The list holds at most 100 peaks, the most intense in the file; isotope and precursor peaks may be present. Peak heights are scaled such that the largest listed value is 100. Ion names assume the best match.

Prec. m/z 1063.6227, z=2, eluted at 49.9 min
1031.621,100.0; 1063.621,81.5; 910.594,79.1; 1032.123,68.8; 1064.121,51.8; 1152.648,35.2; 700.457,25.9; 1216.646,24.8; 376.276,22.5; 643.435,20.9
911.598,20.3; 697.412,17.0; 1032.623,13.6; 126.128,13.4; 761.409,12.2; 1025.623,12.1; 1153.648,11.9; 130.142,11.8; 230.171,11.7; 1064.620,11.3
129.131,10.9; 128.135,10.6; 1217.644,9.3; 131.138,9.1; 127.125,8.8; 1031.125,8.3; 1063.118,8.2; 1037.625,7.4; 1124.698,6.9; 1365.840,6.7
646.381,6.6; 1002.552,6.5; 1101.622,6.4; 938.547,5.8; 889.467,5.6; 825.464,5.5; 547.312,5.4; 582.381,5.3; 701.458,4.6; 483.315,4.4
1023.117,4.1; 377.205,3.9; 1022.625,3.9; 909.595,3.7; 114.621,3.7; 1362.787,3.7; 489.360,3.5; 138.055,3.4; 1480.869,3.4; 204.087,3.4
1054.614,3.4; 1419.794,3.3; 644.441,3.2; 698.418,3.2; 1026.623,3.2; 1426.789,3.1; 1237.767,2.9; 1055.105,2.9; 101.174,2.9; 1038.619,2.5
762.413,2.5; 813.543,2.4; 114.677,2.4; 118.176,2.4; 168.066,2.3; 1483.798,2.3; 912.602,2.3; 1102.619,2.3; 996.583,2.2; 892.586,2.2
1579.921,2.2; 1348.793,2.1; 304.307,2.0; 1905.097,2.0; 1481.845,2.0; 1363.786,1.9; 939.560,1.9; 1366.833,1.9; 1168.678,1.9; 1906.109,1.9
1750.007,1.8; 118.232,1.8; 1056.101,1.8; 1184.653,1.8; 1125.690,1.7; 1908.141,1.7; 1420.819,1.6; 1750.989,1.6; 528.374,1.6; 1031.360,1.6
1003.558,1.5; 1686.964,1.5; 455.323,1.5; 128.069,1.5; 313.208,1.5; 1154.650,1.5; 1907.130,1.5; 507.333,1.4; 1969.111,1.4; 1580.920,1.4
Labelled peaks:
- p-CH4SO++, 1031.621
- p++, 1063.621
- y7, 910.594
- p-CH4SO++ isotope, 1032.123
- p++ isotope, 1064.121
- b9-CH4SO, 1152.648
- y5, 700.457
- b9, 1216.646
- y1, 376.276
- y4, 643.435
- y7 isotope, 911.598
- b5-CH4SO, 697.412
- p-CH4SO++ 2nd isotope, 1032.623
- tag reporter, 126.128
- b5, 761.409
- y8, 1025.623
- b9-CH4SO isotope, 1153.648
- tag reporter, 130.142
- cleaved tag, 230.171
- p++ 2nd isotope, 1064.620
- tag reporter, 129.131
- tag reporter, 128.135
- b9 isotope, 1217.644
- tag reporter, 131.138
- tag reporter, 127.125
- b8-CH4SO, 1037.625
- y9, 1124.698
- y11, 1365.840
- b4, 646.381
- b7, 1002.552
- b8, 1101.622
- b7-CH4SO, 938.547
- b6, 889.467
- b6-CH4SO, 825.464
- b3, 547.312
- b4-CH4SO, 582.381
- y5 isotope, 701.458
- b3-CH4SO, 483.315
- b1, 377.205
- b11-CH4SO, 1362.787
- y2, 489.360
- y12, 1480.869
- p-H2O++, 1054.614
- y4 isotope, 644.441
- b5-CH4SO isotope, 698.418
- y8 isotope, 1026.623
- b11, 1426.789
- y10, 1237.767
- b8-CH4SO isotope, 1038.619
- b5 isotope, 762.413
- y6, 813.543
- b12, 1483.798
- y7 2nd isotope, 912.602
- b8 isotope, 1102.619
- y13, 1579.921
- y11-NH3, 1348.793
- b11-CH4SO isotope, 1363.786
- y11 isotope, 1366.833
- y3-H2O, 528.374
- b7 isotope, 1003.558
- b15-CH4SO, 1686.964
- b9-CH4SO 2nd isotope, 1154.650
- y13 isotope, 1580.920
Likeliest peptide: (tmt)-M(ox)GLVDQLVDPLGPGIK(tmt)
How sure: very strong, 99%
Precursor mass error: +4.0 ppm | Intensity explained: 90% | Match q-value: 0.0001 | From protein: Trifunctional enzyme subunit alpha, mitochondrial (Hadha, Q64428) | Residues: 215-230 | Species: Rattus norvegicus | Neutral mass: 2125.231 Da | Order taken from the database: G2-L3, P13-G14

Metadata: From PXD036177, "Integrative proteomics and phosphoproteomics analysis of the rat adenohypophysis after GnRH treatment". Origin (species): Rattus norvegicus. Sample conditions: material: adenohypophysis; multiplexed conditions: negative control and GnRH (gonadorelin) treated. The digesting enzyme was trypsin. The fragmentation method was HCD, and the measurements were made on Q Exactive HF.